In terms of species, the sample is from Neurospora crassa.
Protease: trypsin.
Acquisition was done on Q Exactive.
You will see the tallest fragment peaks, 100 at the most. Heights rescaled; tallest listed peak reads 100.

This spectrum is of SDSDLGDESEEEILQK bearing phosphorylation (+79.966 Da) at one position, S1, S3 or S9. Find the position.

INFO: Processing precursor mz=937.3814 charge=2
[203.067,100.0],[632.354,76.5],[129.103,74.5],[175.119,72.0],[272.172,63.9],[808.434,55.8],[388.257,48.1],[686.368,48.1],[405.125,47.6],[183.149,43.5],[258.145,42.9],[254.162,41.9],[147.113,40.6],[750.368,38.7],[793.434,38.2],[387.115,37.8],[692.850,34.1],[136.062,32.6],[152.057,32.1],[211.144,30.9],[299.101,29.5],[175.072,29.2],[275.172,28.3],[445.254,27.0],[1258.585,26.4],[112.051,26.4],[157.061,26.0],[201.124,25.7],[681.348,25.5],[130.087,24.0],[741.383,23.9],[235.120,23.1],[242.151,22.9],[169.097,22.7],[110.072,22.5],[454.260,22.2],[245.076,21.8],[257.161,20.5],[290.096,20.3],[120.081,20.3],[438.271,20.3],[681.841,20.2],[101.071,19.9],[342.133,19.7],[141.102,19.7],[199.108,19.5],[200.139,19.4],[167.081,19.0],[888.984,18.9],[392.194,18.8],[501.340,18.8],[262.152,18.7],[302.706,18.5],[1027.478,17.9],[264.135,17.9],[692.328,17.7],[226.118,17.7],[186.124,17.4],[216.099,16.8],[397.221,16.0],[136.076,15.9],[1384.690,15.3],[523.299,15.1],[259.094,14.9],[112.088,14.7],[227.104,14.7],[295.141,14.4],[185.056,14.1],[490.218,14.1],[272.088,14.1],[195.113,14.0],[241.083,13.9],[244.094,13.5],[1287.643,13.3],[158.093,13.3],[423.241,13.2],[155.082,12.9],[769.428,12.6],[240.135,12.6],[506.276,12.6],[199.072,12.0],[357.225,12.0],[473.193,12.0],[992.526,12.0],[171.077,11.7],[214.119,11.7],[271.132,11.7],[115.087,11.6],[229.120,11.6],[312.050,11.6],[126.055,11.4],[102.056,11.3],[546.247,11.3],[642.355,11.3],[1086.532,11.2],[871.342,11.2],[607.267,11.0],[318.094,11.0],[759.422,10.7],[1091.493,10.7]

It sits on S9: SDSDLGDES[+79.9663]EEEILQK. When tested against b3 at 290.096 and b4 at 405.125, the placement at S9 holds and the placement at S3 does not. A modification at S9 accounts for b2 at 203.067, b3 at 290.096 and b4 at 405.125, whereas one at S1 does not.

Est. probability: 0.99
Peak assignments: imm. Q (101.071); imm. E (102.056); y1-H2O (129.103); y1-NH3 (130.087); y1 (147.113); a2 (175.072); b2-H2O (185.056); b2 (203.067); y2-H2O (257.161); y2-NH3 (258.145); b3-H2O (272.088); y2 (275.172); b3 (290.096); internal DSD (318.094); b4-H2O (387.115); y3 (388.257); b4 (405.125); y4 (501.340); y6 (759.422); y9-H3PO4 (1086.532); y11-H3PO4 (1258.585)